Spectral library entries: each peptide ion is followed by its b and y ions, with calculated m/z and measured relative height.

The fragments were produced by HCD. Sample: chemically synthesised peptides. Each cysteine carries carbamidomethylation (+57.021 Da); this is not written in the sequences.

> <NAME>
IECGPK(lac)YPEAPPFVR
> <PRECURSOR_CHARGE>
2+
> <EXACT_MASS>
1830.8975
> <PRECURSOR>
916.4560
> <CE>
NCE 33
| mz | intensity [%] | annotation |
| ---: | ---: | ---: |
| 175.12 | 6 | y1 |
| 243.13 | 7 | b2 |
| 274.19 | 1 | y2 |
| 456.75 | 1 | y8(2+) |
| 460.19 | 2 | b4 |
| 518.31 | 3 | y4 |
| 615.36 | 27 | y5 |
| 686.40 | 15 | y6 |
| 686.87 | 4 | y11(2+) |
| 815.44 | 2 | y7 |
| 912.49 | 100 | y8 |
| 1075.56 | 28 | y9 |
| 1275.67 | 4 | y10 |
| 1372.73 | 11 | y11 |
| 1429.75 | 12 | y12 |
$$$$

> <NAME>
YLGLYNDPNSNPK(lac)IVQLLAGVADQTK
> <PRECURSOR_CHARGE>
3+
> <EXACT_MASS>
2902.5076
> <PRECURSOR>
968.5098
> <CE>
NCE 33
| mz | intensity [%] | annotation |
| ---: | ---: | ---: |
| 147.11 | 10 | y1 |
| 248.16 | 17 | y2 |
| 277.15 | 11 | b2 |
| 334.18 | 34 | b3 |
| 376.22 | 17 | y3 |
| 447.26 | 11 | b4 |
| 491.25 | 38 | y4 |
| 562.28 | 52 | y5 |
| 610.32 | 6 | b5 |
| 661.35 | 18 | y6 |
| 718.37 | 100 | y7 |
| 724.37 | 5 | b6 |
| 774.87 | 11 | b13(2+) |
| 789.41 | 88 | y8 |
| 826.98 | 4 | y15(2+) |
| 831.41 | 6 | b14(2+) |
| 839.39 | 25 | b7 |
| 880.95 | 3 | b15(2+) |
| 902.49 | 71 | y9 |
| 1001.52 | 6 | b17(2+) |
| 1015.58 | 44 | y10 |
| 1050.49 | 5 | b9 |
| 1137.52 | 7 | b10 |
| 1143.64 | 24 | y11 |
| 1242.71 | 34 | y12 |
| 1251.56 | 45 | b11 |
| 1348.62 | 12 | b12 |
| 1355.79 | 18 | y13 |
| 1548.73 | 12 | b13 |
| 1652.96 | 4 | y15 |
| 1661.82 | 5 | b14 |
$$$$

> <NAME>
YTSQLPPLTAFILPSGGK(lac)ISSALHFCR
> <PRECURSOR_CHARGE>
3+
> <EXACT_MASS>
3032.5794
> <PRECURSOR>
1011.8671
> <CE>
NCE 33
| mz | intensity [%] | annotation |
| ---: | ---: | ---: |
| 175.12 | 100 | y1 |
| 265.12 | 90 | b2 |
| 480.21 | 48 | b4 |
| 593.29 | 51 | b5 |
$$$$

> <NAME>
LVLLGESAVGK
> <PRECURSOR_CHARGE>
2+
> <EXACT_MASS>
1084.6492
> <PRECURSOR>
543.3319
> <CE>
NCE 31
| mz | intensity [%] | annotation |
| ---: | ---: | ---: |
| 147.11 | 5 | y1 |
| 204.13 | 17 | y2 |
| 213.16 | 100 | b2 |
| 303.20 | 11 | y3 |
| 326.24 | 26 | b3 |
| 374.24 | 7 | y4 |
| 380.71 | 1 | y8(2+) |
| 439.33 | 1 | b4 |
| 461.27 | 11 | y5 |
| 486.79 | 1 | y10(2+) |
| 496.35 | 1 | b5 |
| 590.31 | 7 | y6 |
| 647.34 | 64 | y7 |
| 760.42 | 59 | y8 |
| 882.53 | 1 | b9 |
$$$$